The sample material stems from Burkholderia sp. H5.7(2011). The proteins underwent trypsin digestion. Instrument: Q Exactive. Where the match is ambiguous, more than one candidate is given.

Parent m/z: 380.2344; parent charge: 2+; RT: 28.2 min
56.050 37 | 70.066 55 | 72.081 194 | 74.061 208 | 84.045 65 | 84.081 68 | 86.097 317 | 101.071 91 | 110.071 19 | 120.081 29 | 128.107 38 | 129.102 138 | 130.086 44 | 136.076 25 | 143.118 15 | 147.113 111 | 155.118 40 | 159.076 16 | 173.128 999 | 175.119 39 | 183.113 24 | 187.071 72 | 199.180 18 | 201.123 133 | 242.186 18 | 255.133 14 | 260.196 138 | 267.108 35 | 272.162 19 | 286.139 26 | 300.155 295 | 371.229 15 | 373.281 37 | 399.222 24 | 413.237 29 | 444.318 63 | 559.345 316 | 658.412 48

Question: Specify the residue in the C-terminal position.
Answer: Lysine (K).

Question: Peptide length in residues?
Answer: 7 amino acid residues.

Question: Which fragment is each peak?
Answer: 147.113 (y1+ +K); 260.196 (y2+ +I); 373.281 (y3+ +L); 444.318 (y4+ +A); 559.345 (y5+ +D); 658.412 (y6+ +V); 201.123 (b2+ +TV); 129.102 (y1-H2O+); 130.086 (y1-NH3+); 242.186 (y2-H2O+); 183.113 (b2-H2O+); 74.061 (a1+); 173.128 (a2+); 371.229 (p-H2O++); 159.076 (internal DA-CO); 187.071 (internal DA); 286.139 (internal VDA); 300.155 (internal DAL); 399.222 (internal VDAL); 413.237 (internal DALI); 72.081 (immonium V); 84.081 (immonium K-NH3); 86.097 (immonium L/I)

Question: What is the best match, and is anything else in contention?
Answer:
1. TVDALIK (99%)

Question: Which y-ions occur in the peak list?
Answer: y1, y2, y3, y4, y5 and y6.